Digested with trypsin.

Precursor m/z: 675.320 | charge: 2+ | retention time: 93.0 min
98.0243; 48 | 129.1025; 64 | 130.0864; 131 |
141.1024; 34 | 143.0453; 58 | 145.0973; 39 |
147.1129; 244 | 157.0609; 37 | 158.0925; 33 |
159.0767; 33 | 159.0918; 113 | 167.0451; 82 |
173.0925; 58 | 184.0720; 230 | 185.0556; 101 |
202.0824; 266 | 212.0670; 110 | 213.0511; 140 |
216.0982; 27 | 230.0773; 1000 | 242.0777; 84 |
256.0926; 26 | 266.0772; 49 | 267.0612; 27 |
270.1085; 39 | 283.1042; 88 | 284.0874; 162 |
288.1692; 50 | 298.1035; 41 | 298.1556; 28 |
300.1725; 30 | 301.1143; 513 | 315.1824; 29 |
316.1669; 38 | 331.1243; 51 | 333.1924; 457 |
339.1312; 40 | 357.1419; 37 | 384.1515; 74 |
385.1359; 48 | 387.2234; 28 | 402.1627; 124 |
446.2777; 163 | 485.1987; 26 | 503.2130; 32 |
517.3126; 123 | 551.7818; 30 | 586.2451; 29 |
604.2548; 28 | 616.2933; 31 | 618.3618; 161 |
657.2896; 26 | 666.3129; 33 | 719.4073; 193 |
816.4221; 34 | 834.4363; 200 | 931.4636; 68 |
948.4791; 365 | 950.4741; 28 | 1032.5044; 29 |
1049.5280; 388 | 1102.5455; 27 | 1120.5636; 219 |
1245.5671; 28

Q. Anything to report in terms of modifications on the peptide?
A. No modification to report.

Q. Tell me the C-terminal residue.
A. Lysine, symbol K.

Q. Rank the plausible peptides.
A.
  NDATNDTTALWK	near certain

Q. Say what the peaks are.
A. 147.11 y1; 333.19 y2; 446.28 y3; 517.31 y4; 618.36 y5; 719.41 y6; 834.44 y7; 948.48 y8; 1049.53 y9; 1120.56 y10; 230.08 b2; 301.11 b3; 402.16 b4; 129.10 y1-H2O; 130.09 y1-NH3; 315.18 y2-H2O; 316.17 y2-NH3; 816.42 y7-H2O; 1032.50 y9-NH3; 1102.55 y10-H2O; 551.78 y10-H2O²⁺; 212.07 b2-H2O; 213.05 b2-NH3; 283.10 b3-H2O; 284.09 b3-NH3; 384.15 b4-H2O; 385.14 b4-NH3; 202.08 a2; 666.31 precursor-H2O²⁺; 145.10 internal AT-CO; 173.09 internal AT; 216.10 internal TN; 300.17 internal LW; 331.12 internal TND; 387.22 internal TTAL; 159.09 immonium W

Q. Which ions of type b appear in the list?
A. b2, b3 and b4.